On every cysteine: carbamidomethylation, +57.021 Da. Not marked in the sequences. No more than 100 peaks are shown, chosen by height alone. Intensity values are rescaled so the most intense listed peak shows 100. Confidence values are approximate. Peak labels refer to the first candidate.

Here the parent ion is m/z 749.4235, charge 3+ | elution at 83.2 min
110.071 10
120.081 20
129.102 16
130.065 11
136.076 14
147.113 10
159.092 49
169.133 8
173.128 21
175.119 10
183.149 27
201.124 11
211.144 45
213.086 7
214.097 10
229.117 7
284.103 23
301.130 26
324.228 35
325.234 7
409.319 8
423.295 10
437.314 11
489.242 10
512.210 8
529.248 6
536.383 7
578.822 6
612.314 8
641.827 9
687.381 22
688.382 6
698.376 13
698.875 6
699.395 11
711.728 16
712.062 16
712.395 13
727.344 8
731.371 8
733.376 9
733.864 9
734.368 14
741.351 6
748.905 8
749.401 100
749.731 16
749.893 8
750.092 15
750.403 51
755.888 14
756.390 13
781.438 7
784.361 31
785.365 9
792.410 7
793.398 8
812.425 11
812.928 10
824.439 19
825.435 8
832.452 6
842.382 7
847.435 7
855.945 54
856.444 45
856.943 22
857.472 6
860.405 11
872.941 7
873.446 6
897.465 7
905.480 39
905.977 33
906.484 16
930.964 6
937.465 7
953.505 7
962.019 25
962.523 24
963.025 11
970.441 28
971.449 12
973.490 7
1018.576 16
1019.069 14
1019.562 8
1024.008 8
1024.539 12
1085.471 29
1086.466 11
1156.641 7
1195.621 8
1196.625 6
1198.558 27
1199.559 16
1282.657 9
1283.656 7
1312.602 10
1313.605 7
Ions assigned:
110.071: imm(H)
175.119: y1
183.149: a2
211.144: b2
324.228: b3
325.234: b3 M+1
409.319: a4
423.295: internal PLLV
437.314: b4
536.383: b5
641.827: y12++
687.381: y6
688.382: y6 M+1
698.376: y13++
698.875: y13++ M+1
711.728: y20+++
712.062: y20+++ M+1
712.395: y20+++ M+2
755.888: y14++
756.390: y14++ M+1
812.425: y15++
812.928: y15++ M+1
824.439: y7
825.435: y7 M+1
847.435: y16-NH3++
855.945: y16++
856.444: y16++ M+1
856.943: y16++ M+2
857.472: b17-NH3++
905.480: y17++
905.977: y17++ M+1
906.484: y17++ M+2
953.505: y18-NH3++
962.019: y18++
962.523: y18++ M+1
963.025: y18++ M+2
1018.576: y19++
1019.069: y19++ M+1
1019.562: y19++ M+2
1195.621: y11
1196.625: y11 M+1
1282.657: y12
1283.656: y12 M+1
Match: LPLLVSLDLSGNSLHGNLVER
Match confidence: 99%
Modified residues: none; Formula: C99H168N28O31; Matched intensity: 46%; Bonds covered: 13 of 20; Species: Mus musculus; Residues whose order the peaks leave open: G11-L14, G16-E20

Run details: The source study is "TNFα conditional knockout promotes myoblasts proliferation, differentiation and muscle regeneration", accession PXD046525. The sample under study is from Mus musculus. Proteins were cut into peptides with trypsin. The fragmentation method was HCD, and the measurements were made on Orbitrap Exploris 480.